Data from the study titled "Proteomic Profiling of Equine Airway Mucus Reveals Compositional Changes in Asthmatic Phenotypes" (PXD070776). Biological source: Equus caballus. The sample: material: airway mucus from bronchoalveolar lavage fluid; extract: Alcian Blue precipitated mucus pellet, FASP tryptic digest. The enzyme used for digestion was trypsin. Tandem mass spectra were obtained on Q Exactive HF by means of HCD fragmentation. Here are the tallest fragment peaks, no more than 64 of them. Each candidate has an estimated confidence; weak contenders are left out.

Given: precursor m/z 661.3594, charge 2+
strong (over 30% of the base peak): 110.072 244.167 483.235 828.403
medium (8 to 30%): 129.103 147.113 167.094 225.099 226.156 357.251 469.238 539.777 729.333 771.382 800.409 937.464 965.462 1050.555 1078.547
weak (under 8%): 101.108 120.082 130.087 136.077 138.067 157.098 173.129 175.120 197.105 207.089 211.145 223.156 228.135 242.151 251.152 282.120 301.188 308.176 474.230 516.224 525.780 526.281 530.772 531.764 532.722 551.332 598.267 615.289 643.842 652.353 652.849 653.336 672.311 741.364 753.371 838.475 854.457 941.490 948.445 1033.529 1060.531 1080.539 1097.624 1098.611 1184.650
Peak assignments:
y1+ +K 147.11
y2+ +P 244.17
y3+ +L 357.25
y4+ +H(+57.02) 551.33
y9+ 1097.62
y10+ +S 1184.65
b2+ +HS 225.10
b6+ 672.31
b7+ +V 771.38
b8+ +H(+57.02) 965.46
b8++ 483.24
b9+ +L 1078.55
b9++ 539.78
y1-H2O+ 129.10
y1-NH3+ 130.09
y2-H2O+ 226.16
b2-H2O+ 207.09
b7-H2O+ 753.37
b8-NH3+ 948.45
b8-H2O++ 474.23
b9-H2O+ 1060.53
b9-H2O++ 530.77
a2+ 197.11
a8+ 937.46
a9+ 1050.56
precursor-H2O++ 652.35
precursor-NH3++ 652.85
LP internal 211.15
H(+57.02)L internal 308.18
imm K 101.11
imm H 110.07
imm F 120.08
Top candidate: HSSFVNVH(+57.02)LPK (moderate)
Measured neutral mass: 1320.704 Da